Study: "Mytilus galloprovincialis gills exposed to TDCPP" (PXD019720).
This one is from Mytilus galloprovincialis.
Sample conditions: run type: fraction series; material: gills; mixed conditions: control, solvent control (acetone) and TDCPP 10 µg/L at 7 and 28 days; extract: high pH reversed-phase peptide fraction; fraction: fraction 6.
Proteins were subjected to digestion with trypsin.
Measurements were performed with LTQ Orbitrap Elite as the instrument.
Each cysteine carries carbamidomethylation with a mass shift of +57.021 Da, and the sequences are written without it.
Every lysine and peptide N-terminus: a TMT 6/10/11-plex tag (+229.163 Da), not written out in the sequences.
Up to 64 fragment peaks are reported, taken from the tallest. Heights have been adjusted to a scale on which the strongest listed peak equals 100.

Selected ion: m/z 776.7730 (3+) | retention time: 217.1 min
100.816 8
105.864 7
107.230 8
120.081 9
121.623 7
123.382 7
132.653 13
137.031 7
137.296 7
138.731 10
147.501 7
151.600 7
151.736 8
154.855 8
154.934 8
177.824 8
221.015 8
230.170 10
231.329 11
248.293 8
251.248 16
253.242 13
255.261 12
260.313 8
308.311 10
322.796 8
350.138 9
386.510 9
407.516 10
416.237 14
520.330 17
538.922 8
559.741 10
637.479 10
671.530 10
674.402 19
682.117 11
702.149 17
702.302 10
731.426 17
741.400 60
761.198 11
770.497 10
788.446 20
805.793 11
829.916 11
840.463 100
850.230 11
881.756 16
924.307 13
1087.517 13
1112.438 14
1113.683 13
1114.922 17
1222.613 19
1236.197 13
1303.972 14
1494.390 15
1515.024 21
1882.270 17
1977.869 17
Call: ADIPDVPIVFIMGGPGSGK [fairly high, 90%]
Chemical formula: C101[13C]8H176N22[15N]2O29S
Theoretical neutral mass: 2327.2965 Da
Matched intensity: 32%
Observed mass: 2327.297 Da
Order taken from the database: A1-D2, I3-D5, P7-M12, P15-G16, S17-K19
Peak assignments:
immonium F: 120.081
intact tag: 230.170
b2: 416.237
y3: 520.330
y5: 674.402
y6: 731.426
b5: 741.400
y7: 788.446
b6: 840.463